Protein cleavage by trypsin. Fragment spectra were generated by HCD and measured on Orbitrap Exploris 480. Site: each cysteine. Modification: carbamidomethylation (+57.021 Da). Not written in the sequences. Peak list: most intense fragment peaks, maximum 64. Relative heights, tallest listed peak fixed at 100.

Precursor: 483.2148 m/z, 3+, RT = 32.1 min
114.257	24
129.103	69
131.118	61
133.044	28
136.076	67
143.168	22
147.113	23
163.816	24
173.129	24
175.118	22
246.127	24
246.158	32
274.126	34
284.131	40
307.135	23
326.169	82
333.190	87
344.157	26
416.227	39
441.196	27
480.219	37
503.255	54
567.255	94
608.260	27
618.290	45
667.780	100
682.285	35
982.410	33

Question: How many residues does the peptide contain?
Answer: It has 13 residues.

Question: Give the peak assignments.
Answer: 133.044 = Imm-C(cam) | 136.076 = Imm-Y | 175.118 = y1 | 246.127 = a2 | 246.158 = y2 | 274.126 = b2 | 284.131 = y5^2 | 333.190 = y3 | 416.227 = y4-64 | 441.196 = b8^2 | 480.219 = y4 | 503.255 = y5-64 | 567.255 = y5 | 618.290 = y6-64 | 667.780 = y12^2 | 682.285 = y6

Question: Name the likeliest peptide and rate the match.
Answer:
* LCKGGYSDSM(ox)SAR (near certain)

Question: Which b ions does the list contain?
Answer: b2 and b8.